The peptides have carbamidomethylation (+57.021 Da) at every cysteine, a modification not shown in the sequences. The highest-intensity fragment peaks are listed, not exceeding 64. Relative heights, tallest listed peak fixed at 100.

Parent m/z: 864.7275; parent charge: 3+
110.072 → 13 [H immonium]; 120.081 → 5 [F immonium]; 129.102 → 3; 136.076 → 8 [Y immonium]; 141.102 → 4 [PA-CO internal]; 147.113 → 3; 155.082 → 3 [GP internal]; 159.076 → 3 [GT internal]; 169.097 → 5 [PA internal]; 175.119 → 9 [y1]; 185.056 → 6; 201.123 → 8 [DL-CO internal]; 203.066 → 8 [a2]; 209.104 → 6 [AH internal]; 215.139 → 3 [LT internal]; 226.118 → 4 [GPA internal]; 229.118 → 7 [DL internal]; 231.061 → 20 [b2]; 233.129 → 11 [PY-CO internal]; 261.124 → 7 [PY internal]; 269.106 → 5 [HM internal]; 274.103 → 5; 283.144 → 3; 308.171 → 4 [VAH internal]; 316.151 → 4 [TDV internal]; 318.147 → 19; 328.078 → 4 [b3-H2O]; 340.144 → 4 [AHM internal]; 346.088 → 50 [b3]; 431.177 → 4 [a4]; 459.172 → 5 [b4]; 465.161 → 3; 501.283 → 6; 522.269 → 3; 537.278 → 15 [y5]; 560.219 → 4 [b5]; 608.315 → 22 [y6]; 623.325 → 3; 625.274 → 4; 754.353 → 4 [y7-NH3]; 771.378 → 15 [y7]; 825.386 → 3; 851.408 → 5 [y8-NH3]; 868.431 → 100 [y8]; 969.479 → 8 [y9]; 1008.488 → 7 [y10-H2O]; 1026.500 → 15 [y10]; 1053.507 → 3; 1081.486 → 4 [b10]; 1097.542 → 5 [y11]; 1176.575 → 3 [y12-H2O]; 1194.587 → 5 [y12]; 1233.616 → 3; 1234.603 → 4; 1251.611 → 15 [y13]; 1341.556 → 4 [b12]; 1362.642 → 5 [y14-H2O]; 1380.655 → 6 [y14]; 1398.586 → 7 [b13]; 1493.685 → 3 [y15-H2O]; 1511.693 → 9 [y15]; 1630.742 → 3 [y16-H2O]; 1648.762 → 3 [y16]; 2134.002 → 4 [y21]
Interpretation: DDDLTDVVAHMEGPAGTPYAGGTFR
Probability correct: 99%
PTMs: none; Calculated monoisotopic mass: 2591.1598 Da; Precursor error: +0.3 ppm; Matched intensity: 87%; Cleavages seen: 17 of 24

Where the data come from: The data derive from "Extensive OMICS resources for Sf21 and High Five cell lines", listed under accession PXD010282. The study covers Spodoptera frugiperda and Trichoplusia ni. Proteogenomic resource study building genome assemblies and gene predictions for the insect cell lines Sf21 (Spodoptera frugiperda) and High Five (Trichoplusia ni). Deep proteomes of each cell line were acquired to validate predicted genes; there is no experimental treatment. Recorded for this sample: strain: Sf21; material: cells; extract: tryptic peptides, high pH reversed-phase prefractionated; method: MaxQuant Andromeda peak list, HCD FTMS. The digesting enzyme was trypsin. The software merged each recognised isotope cluster into one peak at charge 1.